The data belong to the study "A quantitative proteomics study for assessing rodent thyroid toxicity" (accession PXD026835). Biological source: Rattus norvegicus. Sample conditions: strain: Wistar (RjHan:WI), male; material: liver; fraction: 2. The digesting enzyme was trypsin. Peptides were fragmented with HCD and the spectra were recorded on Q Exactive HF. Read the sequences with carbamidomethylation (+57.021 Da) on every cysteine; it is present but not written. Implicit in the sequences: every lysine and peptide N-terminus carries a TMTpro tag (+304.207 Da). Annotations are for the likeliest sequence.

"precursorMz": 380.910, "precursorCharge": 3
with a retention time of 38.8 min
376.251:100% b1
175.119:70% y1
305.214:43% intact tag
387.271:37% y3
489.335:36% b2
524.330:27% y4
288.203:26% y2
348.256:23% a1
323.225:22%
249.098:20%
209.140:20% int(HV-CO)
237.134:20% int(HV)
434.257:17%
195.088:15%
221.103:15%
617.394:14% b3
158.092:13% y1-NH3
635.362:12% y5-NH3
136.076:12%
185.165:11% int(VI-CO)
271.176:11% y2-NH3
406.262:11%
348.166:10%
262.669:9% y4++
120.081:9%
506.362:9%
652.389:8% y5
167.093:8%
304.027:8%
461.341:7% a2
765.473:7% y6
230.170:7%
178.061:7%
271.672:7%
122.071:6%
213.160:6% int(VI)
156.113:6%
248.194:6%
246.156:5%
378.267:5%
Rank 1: ALQHVIR
Chance of being right: 0.99
Modifications: only the fixed ones; Elemental formula: C45[13C]7H90N14[15N]2O12; Monoisotopic mass: 1139.7100 Da; Intensity explained: 71%; Bonds covered: 6 of 6; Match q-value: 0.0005; Protein: Pipecolic acid and sarcosine oxidase (Pipox, F7EUG0); Residues: 187-193; Species: Rattus norvegicus; Observed mass: 1139.708 Da; Residues whose order the peaks leave open: none